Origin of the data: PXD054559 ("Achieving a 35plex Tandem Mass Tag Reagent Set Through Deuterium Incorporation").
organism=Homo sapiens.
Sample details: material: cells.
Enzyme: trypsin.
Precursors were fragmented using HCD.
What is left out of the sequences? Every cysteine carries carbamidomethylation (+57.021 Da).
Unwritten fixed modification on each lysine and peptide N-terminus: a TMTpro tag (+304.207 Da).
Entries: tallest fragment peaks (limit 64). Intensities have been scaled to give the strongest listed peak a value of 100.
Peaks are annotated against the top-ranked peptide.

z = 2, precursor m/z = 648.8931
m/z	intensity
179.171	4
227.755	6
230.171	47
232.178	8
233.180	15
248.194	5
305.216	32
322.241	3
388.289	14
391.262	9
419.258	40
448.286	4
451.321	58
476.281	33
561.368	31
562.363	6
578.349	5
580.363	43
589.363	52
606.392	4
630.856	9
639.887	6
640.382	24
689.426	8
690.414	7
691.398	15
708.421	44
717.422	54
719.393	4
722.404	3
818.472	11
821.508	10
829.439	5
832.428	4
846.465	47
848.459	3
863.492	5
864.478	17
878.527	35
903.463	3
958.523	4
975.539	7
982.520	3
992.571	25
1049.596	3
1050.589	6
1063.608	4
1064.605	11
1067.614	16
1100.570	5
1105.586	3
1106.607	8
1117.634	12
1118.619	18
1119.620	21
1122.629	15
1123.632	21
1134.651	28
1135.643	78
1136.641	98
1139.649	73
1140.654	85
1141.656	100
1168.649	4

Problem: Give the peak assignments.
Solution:
- 451.321: y(1)
- 580.363: y(2)
- 708.421: y(4)
- 821.508: y(5)
- 878.527: y(6)
- 419.258: b(1)
- 476.281: b(2)
- 589.363: b(3)
- 717.422: b(5)
- 846.465: b(6)
- 690.414: y(4)-H2O
- 691.398: y(4)-NH3
- 829.439: b(6)-NH3
- 391.262: a(1)
- 448.286: a(2)
- 561.368: a(3)
- 689.426: a(5)
- 818.472: a(6)
- 639.887: parent-H2O++
- 640.382: parent-NH3++
- 305.216: tag ion

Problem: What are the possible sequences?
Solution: NGLGAEK (high)

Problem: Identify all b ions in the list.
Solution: b1, b2, b3, b5 and b6.